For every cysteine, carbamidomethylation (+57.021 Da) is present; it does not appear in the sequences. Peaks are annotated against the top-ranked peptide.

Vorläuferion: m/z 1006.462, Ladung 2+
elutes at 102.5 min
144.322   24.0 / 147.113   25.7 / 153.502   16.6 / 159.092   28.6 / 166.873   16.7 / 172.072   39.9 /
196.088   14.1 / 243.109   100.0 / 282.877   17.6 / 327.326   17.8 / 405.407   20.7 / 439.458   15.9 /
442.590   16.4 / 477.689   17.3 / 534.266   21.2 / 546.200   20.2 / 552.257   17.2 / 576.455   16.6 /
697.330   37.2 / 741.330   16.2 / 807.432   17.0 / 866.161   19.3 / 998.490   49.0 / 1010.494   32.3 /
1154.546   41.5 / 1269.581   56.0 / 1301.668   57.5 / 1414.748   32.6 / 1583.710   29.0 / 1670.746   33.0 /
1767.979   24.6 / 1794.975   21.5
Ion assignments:
* 147.11 = y(1)
* 159.09 = immonium W
* 172.07 = b(2)
* 243.11 = b(3)
* 534.27 = y(4)
* 697.33 = y(5)
* 1010.49 = y(8)
* 1154.55 = y(10)
* 1269.58 = y(11)
* 1583.71 = y(13)
* 1670.75 = y(14)
Proposed sequence: GNAVSWQDGSALEYSNWK
Conf.: 99%
Other candidates: n/a
PTMs: none
Matched intensity: 49%
Bonds covered: 10 of 17
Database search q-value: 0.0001
Observed mass: 2010.909 Da
Order not fixed by the main ion series: G1-N2, W6-Q7, G9-S10, A11-E13, S15-W17

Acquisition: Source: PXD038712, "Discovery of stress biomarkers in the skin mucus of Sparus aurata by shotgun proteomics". The biological material was derived from Sparus aurata. The sample: material: skin mucus; treatment: hypoxia. Enzyme used for proteolysis: trypsin. The instrument was Q Exactive.